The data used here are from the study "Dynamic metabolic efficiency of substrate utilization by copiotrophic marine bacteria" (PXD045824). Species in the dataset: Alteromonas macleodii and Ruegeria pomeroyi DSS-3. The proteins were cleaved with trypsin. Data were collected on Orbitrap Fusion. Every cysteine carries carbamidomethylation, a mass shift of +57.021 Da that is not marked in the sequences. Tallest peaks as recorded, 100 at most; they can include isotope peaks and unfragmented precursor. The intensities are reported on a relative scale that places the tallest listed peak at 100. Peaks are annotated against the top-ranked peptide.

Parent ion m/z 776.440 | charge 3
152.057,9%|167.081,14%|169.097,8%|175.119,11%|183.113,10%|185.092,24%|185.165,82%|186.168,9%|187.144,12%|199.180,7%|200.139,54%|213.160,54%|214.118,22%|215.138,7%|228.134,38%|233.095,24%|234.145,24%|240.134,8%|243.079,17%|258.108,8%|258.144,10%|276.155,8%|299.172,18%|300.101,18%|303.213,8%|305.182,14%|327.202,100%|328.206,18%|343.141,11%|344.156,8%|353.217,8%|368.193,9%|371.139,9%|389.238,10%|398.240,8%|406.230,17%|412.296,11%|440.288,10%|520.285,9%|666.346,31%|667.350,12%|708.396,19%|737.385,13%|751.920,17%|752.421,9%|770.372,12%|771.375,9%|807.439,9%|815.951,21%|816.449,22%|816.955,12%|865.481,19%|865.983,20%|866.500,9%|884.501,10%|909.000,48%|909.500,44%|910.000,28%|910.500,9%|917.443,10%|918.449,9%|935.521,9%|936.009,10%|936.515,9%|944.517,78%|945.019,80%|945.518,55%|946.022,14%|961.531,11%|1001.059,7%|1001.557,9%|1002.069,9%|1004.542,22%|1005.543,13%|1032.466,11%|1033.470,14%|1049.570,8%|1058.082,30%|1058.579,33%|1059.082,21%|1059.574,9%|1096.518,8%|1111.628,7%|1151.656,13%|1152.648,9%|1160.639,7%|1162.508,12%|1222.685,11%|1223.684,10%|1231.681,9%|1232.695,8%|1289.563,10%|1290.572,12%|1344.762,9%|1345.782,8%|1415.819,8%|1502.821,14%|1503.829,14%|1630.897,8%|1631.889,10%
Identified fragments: {"234.145": "y2", "305.182": "y3", "406.230": "y4", "666.346": "y6", "737.385": "y7", "1004.542": "y10", "1160.639": "y11", "1231.681": "y12", "1344.762": "y13", "708.396": "y14++", "1502.821": "y15", "751.920": "y15++", "1630.897": "y16", "815.951": "y16++", "865.481": "y17++", "909.000": "y18++", "944.517": "y19++", "1001.059": "y20++", "1058.082": "y21++", "213.160": "b2", "327.202": "b3", "440.288": "b4", "807.439": "y16-NH3++", "935.521": "y19-H2O++", "936.009": "y19-NH3++", "1049.570": "y21-NH3++", "185.165": "a2", "169.097": "AP internal", "200.139": "NI-CO internal", "214.118": "VN internal", "228.134": "NI internal", "240.134": "ASV-H2O internal", "258.144": "ASV internal", "299.172": "NIA internal", "398.240": "VNIA internal", "186.168": "a2 isotope", "328.206": "b3 isotope", "667.350": "y6 isotope", "752.421": "y15++ isotope", "816.449": "y16++ isotope", "816.955": "y16++ 2nd isotope", "865.983": "y17++ isotope", "909.500": "y18++ isotope", "910.000": "y18++ 2nd isotope", "910.500": "y18++ 3rd isotope", "936.515": "y19-NH3++ isotope", "945.019": "y19++ isotope", "945.518": "y19++ 2nd isotope", "946.022": "y19++ 3rd isotope", "1001.557": "y20++ isotope", "1005.543": "y10 isotope", "1058.579": "y21++ isotope", "1059.082": "y21++ 2nd isotope", "1059.574": "y21++ 3rd isotope", "1232.695": "y12 isotope", "1503.829": "y15 isotope", "1631.889": "y16 isotope"}
Call: IVNIASVQSALARPGIAPYTASK
Confidence in the match: confident, 99%
Alternatives: none found
Calculated mass: 2326.3009 Da | Explained intensity: 74% | Cleavages seen: 17 of 22 | Taxon: Ruegeria pomeroyi | Neutral mass: 2326.298 Da
Likely interfering peptide: EMGAEDFSYMLEK/2 at m/z 775.33, with y2 276.155, y3 389.238, y6 770.372, y7 917.443, y8 1032.466